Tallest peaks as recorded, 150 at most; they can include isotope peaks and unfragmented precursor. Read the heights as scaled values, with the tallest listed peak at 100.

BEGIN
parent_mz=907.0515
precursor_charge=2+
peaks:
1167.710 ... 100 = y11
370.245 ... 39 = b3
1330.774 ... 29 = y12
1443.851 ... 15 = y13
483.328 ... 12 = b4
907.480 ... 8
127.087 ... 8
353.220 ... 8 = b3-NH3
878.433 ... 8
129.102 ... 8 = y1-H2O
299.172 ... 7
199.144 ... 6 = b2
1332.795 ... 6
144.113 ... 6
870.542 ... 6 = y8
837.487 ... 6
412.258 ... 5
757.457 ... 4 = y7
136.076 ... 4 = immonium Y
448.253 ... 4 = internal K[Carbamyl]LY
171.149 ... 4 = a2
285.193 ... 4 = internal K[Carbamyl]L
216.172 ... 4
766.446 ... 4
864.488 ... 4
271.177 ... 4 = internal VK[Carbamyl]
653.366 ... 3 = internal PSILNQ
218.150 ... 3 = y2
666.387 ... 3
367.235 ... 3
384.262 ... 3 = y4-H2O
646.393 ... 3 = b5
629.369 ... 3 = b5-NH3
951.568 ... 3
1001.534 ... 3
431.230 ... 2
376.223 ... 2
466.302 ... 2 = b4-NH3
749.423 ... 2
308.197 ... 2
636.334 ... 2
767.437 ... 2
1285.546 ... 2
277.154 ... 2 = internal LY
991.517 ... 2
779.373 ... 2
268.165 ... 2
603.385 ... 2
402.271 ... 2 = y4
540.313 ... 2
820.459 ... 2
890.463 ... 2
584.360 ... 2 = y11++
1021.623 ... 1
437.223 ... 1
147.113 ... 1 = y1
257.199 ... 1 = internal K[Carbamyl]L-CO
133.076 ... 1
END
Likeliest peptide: VVK[Carbamyl]LYPSILNQIAIAK - 90%
Mass error: +0.6 ppm
Matched intensity: 72%
Cleavages seen: 9 of 15
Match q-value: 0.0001
Residues whose order the peaks leave open: P6-I8, N10-I12, A13-I14

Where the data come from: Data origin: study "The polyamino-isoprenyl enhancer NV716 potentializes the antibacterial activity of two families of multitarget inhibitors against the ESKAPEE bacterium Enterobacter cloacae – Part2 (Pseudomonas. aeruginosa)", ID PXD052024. The sample derives from Pseudomonas aeruginosa BWHPSA046. Target proteins of the cyclophostin/cyclipostin analog inhibitor probe CyC32yne were captured from a total lysate of Pseudomonas aeruginosa PAO1 by click-chemistry activity-based protein profiling. Probe-treated lysate was compared with a DMSO control lysate by label-free proteomics. Lysate (1 mg/mL) incubated with CyC32yne 200 µM or DMSO overnight; click reaction with desthiobiotin-PEG3-azide; acetone precipitation; streptavidin enrichment; in-gel trypsin digestion; nanoLC-MS/MS on Q Exactive Plus (HCD). Sample conditions: strain: PAO1; material: total cell lysate; extract: streptavidin enrichment of desthiobiotin-clicked proteins. Protein digestion was performed with trypsin. The instrument used was Q Exactive Plus. The software merged each recognised isotope cluster into one peak at charge 1.